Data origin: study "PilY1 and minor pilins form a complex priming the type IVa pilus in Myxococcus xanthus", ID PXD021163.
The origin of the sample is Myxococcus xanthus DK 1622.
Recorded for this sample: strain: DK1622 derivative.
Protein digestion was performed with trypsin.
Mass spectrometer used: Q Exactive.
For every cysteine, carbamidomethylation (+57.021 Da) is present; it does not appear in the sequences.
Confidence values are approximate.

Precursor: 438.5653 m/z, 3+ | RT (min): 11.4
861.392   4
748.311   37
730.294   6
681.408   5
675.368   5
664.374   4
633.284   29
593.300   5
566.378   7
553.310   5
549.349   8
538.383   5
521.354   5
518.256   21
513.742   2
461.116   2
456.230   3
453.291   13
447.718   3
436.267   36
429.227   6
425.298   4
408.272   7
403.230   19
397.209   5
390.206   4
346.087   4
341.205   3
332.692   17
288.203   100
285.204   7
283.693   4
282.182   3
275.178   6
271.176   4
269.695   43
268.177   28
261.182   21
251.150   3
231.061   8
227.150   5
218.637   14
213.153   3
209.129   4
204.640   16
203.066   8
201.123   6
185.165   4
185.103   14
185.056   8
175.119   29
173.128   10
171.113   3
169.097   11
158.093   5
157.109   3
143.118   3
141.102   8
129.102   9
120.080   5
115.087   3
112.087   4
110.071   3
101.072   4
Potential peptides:
1. KRPALDDDDLR	firm, 99%
Modifications: none
Calculated mass: 1312.6735 Da
Precursor mass error: +0.4 ppm
Explained intensity: 72%
Bonds covered: 9 of 10
From protein: PEGA domain-containing protein (MXAN_5743, Q1D0E3)
Residues: 596-606
Precursor neutral mass: 1312.674 Da
Stretches of unproven order: P3-A4
Annotated peaks: y1 +R 175.119, y2 +L 288.203, y3 +D 403.230, y4 +D 518.256, y5 +D 633.284, y6 +D 748.311, y7 +L 861.392, y10++ +RPA 593.300, b2 +KR 285.204, b4 +PA 453.291, b4++ 227.150, b5 +L 566.378, b5++ 283.693, b6 +D 681.408, b6++ 341.205, b8++ +DD 456.230, b9++ +D 513.742, y1-H2O 157.109, y1-NH3 158.093, y2-NH3 271.176, y6-H2O 730.294, b2-NH3 268.177, b4-NH3 436.267, b4-NH3++ 218.637, b5-NH3 549.349, b5-NH3++ 275.178, b6-NH3 664.374, b6-NH3++ 332.692, b7-NH3++ 390.206, b8-NH3++ 447.718, a4 425.298, a5 538.383, internal-PA-CO 141.102, internal-PA 169.097, internal-DD-CO 203.066, internal-DD 231.061, internal-PAL 282.182, internal-DDD 346.087, internal-PALD 397.209, internal-DDDD 461.116, immonium R-NH3 112.087